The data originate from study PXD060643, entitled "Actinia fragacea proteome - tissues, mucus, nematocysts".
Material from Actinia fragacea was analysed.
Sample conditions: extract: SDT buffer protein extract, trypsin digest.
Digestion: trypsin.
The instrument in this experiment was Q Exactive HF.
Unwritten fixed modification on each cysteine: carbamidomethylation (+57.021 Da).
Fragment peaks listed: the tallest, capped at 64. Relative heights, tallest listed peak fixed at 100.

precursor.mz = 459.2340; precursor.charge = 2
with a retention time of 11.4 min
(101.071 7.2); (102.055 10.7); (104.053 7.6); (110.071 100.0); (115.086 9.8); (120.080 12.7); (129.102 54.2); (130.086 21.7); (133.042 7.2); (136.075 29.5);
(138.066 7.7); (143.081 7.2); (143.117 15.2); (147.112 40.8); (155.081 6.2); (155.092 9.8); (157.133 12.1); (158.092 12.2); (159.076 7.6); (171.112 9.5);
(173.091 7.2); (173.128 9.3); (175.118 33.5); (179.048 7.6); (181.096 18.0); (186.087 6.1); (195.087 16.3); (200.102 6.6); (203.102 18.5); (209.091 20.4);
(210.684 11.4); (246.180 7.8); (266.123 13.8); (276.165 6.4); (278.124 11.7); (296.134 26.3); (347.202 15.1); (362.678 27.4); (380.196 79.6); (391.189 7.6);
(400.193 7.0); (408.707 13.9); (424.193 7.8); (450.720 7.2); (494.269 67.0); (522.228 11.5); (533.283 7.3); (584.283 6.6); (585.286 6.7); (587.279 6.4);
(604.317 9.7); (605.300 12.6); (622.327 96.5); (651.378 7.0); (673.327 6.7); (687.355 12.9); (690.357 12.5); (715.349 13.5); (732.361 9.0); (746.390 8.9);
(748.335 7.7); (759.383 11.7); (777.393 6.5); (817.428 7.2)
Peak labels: y1 175.118, y2 276.165, y3 347.202, y4 494.269, y5 622.327, y6 759.383, y6(2+) 380.196, y7(2+) 408.707, b2 159.076, b3 296.134, b4 424.193, y1-NH3 158.092, y5-H2O 604.317, y5-NH3 605.300, y7-NH3(2+) 400.193, b3-H2O 278.124, precursor-NH3(2+) 450.720, internal AT-H2O 155.081, internal AT 173.091, internal GH 195.087, internal HQ 266.123, imm(Q) 101.071, imm(H) 110.071, imm(F) 120.080
Proposed peptides:
#1 TGHQFATR (0.99)
Theoretical neutral mass: 916.4515 Da
Cleavages seen: 7 of 7
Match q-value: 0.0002
Cleavage: one end was not made by the enzyme